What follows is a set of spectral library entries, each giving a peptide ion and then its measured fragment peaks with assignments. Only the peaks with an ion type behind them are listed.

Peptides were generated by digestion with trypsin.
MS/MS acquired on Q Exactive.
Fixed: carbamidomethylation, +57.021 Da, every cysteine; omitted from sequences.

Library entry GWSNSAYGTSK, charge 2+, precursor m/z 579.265
84.082  54 [immonium K-NH3]
129.103  202 [y1-H2O]
130.087  63 [y1-NH3]
136.076  57 [immonium Y]
147.113  69 [y1]
159.092  86 [immonium W]
202.083  106 [internal SN]
216.114  999 [a2]
234.145  181 [y2]
244.108  824 [b2]
392.215  325 [y4]
555.279  263 [y5]
626.315  85 [y6]
713.348  207 [y7]
827.392  196 [y8]
897.402  67 [y9-NH3]
914.423  484 [y9]
Confidence: secure

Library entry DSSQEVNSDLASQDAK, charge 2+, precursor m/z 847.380
147.113  155 [y1]
175.072  146 [a2]
185.056  141 [b2-H2O]
198.087  125 [internal SQ-H2O]
203.066  500 [b2]
216.098  570 [internal SQ]
218.150  183 [y2]
258.109  130 [internal QE]
272.088  306 [b3-H2O]
333.177  401 [y3]
345.141  333 [internal SQE]
400.146  126 [b4-H2O]
418.159  110 [b4]
444.209  107 [y4-NH3]
547.199  226 [b5]
548.268  490 [y5]
619.306  199 [y6]
732.390  116 [y7]
934.445  480 [y9]
1048.490  999 [y10]
1130.528  107 [y11-NH3]
1147.559  659 [y11]
1276.602  220 [y12]
Confidence: secure